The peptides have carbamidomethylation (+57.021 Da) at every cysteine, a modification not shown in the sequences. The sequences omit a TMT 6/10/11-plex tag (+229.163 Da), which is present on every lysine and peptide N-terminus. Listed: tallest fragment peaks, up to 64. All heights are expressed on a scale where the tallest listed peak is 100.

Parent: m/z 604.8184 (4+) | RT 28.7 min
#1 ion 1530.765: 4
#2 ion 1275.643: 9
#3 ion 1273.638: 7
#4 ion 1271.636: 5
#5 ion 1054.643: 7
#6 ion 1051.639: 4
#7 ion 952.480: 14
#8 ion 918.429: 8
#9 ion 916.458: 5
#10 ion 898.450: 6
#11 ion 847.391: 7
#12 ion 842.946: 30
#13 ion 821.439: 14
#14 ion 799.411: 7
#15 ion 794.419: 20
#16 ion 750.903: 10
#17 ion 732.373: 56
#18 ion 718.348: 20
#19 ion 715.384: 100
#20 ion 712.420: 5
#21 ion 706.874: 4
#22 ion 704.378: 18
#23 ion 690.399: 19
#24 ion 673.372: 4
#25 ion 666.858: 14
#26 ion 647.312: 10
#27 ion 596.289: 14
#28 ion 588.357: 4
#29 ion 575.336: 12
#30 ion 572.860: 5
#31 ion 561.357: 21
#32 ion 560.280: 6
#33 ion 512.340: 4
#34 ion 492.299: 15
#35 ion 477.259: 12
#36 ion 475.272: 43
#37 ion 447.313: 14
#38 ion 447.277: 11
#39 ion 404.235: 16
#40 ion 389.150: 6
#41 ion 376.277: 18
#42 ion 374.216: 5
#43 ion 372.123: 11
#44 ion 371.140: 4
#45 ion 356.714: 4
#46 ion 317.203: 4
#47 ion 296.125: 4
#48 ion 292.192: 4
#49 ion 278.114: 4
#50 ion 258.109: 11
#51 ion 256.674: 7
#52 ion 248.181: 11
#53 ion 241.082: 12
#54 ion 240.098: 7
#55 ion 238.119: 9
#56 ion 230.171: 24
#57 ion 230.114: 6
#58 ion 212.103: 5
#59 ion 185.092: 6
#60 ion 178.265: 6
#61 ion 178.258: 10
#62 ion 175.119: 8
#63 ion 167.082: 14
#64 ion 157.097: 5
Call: SSAQEPSAPGKAEASGEQAR (prob. 99%)
Mods: only the fixed ones; Formula: C94[13C]8H168N28[15N]2O37; Theoretical neutral mass: 2415.2396 Da; Precursor error: +2.0 ppm; Intensity explained: 63%; Protein: Eukaryotic translation initiation factor 3 subunit B (Eif3b, A0A3L7HQ14); Organism: Cricetulus griseus; Observed mass: 2415.244 Da
Annotation:
| m/z | ion |
|---|---|
| 175.119 | y1 |
| 374.216 | y3 |
| 560.280 | y5 |
| 647.312 | y6 |
| 718.348 | y7 |
| 847.391 | y8 |
| 918.429 | y9 |
| 666.858 | y11++ |
| 715.384 | y12++ |
| 477.259 | y12+++ |
| 750.903 | y13++ |
| 794.419 | y14++ |
| 842.946 | y15++ |
| 317.203 | b1 |
| 404.235 | b2 |
| 475.272 | b3 |
| 732.373 | b5 |
| 916.458 | b7 |
| 706.874 | y12-NH3++ |
| 898.450 | b7-H2O |
| 447.277 | a3 |
| 704.378 | a5 |
| 157.097 | internal PS-CO |
| 167.082 | internal PS-H2O |
| 185.092 | internal PS |
| 230.114 | internal QE-CO |
| 240.098 | internal QE-H2O |
| 258.109 | internal QE |
| 512.340 | internal PGK |
| 712.420 | internal PGKAE |
| 230.171 | whole tag |

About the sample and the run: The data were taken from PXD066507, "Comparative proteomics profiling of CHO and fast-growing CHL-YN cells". The sample under study is from Cricetulus griseus. The study compares the proteomes of antibody-producing Chinese hamster lung (CHL-YN) cells, antibody-producing CHO-K1 cells and Chinese hamster lung tissue. The aim is to find which features of the fast-growing CHL-YN host come from the tissue and which are unique to the cell line. Biological triplicates of each group were TMT10plex-labelled, pooled and fractionated into 24 fractions, so each run holds all groups. Conditions of this sample: tmt channels: CHO-K1-IgG cells, CHL-YN-IgG cells, lung tissue (triplicates); fraction: 24. Digestion: trypsin. Peptides were fragmented with HCD and the spectra were recorded on Orbitrap Fusion Lumos.